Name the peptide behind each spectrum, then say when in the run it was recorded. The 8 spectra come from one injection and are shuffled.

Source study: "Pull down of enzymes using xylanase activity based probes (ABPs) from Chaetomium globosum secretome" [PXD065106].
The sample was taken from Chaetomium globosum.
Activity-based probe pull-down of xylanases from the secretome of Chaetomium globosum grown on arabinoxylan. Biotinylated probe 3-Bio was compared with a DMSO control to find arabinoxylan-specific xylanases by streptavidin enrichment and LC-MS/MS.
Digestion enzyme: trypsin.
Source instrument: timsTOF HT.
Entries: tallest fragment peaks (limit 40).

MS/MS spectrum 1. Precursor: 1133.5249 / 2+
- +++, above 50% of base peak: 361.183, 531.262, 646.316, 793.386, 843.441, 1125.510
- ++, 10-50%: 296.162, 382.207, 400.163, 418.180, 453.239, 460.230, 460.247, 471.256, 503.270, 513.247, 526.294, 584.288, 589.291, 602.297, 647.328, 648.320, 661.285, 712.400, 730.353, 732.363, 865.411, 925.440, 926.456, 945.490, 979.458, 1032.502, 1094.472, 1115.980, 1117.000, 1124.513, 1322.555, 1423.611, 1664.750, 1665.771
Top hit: AMSQIAQLTNNDDAFGEVADR
Chance of being right: 99%
Peak identities:
mz,ion
361.183,y_3
400.163,b_4-H2O
418.180,b_4
460.247,y_4
513.247,b_5-H2O
531.262,b_5
584.288,b_6-H2O
589.291,y_5
602.297,b_6
646.316,y_6
730.353,b_7
793.386,y_7
843.441,b_8
979.458,y_9
1032.502,y_19^2
1094.472,y_10
1124.513,precursor-H2O^2
1322.555,y_12
1423.611,y_13
1664.750,y_15
RT (min): 8.5

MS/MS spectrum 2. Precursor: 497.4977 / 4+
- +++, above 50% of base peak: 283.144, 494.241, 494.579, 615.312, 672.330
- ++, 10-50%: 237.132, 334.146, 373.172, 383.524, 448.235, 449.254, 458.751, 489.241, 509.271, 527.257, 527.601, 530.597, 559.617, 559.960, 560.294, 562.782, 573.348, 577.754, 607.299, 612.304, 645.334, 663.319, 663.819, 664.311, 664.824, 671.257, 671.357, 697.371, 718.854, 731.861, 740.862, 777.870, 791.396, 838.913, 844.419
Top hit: FYPVHNPDTDLDELRR
Chance of being right: 99%
Peak identities:
mz,ion
283.144,a_2
448.235,internal PVHN
458.751,y_7^2
489.241,b_4-H2O
494.241,y_12^3
494.579,y_12^3+i
509.271,y_8^2
527.257,y_13^3
559.617,y_14^3
573.348,y_4
615.312,y_10^2
663.319,y_11-H2O^2
663.819,y_11-NH3^2
671.357,y_5-NH3
672.330,y_11^2
731.861,y_12-H2O^2
740.862,y_12^2
838.913,y_14^2
RT (min): 6.6

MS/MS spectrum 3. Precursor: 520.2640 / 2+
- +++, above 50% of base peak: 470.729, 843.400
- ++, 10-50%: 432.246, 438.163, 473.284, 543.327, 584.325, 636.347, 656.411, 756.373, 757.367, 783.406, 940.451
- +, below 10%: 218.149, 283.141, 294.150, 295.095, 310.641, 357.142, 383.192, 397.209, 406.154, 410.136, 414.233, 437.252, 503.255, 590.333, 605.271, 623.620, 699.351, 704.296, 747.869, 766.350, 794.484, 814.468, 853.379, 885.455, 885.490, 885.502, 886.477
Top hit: VPSGDFYVR
Chance of being right: 99%
Peak identities:
mz,ion
357.142,internal PSGD
437.252,y_3
470.729,y_8^2
584.325,y_4
699.351,y_5
756.373,y_6
766.350,b_7
843.400,y_7
940.451,y_8
RT (min): 5.7

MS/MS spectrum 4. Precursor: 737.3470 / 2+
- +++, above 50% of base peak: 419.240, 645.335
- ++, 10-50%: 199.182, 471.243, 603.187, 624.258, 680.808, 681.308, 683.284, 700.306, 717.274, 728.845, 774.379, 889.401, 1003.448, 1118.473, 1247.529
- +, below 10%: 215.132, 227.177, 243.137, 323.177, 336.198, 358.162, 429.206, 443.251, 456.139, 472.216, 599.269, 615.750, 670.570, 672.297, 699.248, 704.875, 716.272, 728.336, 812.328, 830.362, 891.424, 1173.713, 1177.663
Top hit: LLEDNDEPEPFR
Chance of being right: 99%
Peak identities:
mz,ion
199.182,a_2
227.177,b_2
358.162,internal LED
419.240,y_3
443.251,a_4
471.243,b_4
615.750,y_10-NH3^2
624.258,y_10^2
645.335,y_5
672.297,y_11-NH3^2
680.808,y_11^2
681.308,y_11^2+i
683.284,b_6-NH3
700.306,b_6
728.336,precursor-H2O^2
728.845,precursor-NH3^2
774.379,y_6
812.328,b_7-NH3
889.401,y_7
1003.448,y_8
1118.473,y_9
1247.529,y_10
RT (min): 6.8

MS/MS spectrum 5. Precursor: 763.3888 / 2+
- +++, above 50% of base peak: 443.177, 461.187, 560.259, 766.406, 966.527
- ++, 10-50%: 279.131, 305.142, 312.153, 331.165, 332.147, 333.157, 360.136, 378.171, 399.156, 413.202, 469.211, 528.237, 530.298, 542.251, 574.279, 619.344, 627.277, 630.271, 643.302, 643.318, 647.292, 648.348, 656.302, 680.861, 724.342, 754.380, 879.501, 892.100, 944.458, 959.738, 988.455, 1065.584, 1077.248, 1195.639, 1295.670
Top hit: TETEVSLFETTIR
Chance of being right: 99%
Peak identities:
mz,ion
332.147,b_3
443.177,b_4-H2O
461.187,b_4
542.251,b_5-H2O
560.259,b_5
619.344,y_5
647.292,b_6
648.348,y_11^2
754.380,precursor-H2O^2
766.406,y_6
879.501,y_7
966.527,y_8
1065.584,y_9
1295.670,y_11
RT (min): 8.9

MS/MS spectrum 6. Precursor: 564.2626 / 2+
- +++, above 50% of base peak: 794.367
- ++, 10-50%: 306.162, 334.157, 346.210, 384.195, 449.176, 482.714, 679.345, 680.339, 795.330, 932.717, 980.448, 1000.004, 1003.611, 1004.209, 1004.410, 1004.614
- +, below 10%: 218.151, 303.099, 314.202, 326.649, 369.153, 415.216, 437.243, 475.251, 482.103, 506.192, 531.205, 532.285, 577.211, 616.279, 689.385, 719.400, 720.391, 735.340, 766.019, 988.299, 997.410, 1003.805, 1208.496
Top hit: FWDGFEGAAK
Chance of being right: 99%
Peak identities:
mz,ion
218.151,y_2
306.162,a_2
334.157,b_2
346.210,y_4
449.176,b_3
475.251,y_5
679.345,y_7
794.367,y_8
980.448,y_9
RT (min): 7.6

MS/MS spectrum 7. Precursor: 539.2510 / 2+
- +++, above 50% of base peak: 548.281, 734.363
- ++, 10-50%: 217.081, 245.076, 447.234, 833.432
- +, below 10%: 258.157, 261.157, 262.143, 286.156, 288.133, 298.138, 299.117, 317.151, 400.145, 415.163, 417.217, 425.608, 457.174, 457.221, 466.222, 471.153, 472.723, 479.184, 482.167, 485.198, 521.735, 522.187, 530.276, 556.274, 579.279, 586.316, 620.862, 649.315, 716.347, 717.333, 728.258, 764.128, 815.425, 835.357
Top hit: DEVWTWGGK
Chance of being right: 99%
Peak identities:
mz,ion
217.081,a_2
245.076,b_2
261.157,y_3
286.156,internal VW
288.133,internal WT
417.217,y_7^2
447.234,y_4
530.276,y_5-H2O
548.281,y_5
716.347,y_6-H2O
717.333,y_6-NH3
734.363,y_6
815.425,y_7-H2O
833.432,y_7
RT (min): 7.6

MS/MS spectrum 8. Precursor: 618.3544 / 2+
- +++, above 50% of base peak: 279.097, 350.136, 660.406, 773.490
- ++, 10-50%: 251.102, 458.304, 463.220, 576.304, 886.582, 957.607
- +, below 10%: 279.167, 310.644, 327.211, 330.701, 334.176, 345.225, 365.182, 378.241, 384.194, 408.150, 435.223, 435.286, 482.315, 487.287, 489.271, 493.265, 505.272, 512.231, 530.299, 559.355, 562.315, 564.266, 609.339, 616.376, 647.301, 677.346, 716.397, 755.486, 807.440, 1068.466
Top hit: DYALITTLAVR
Chance of being right: 99%
Peak identities:
mz,ion
251.102,a_2
279.097,b_2
330.701,y_6^2
345.225,y_3
350.136,b_3
378.241,y_7-H2O^2
435.223,a_4
458.304,y_4
463.220,b_4
559.355,y_5
576.304,b_5
609.339,precursor-H2O^2
660.406,y_6
677.346,b_6
755.486,y_7-H2O
773.490,y_7
886.582,y_8
957.607,y_9
RT (min): 9.5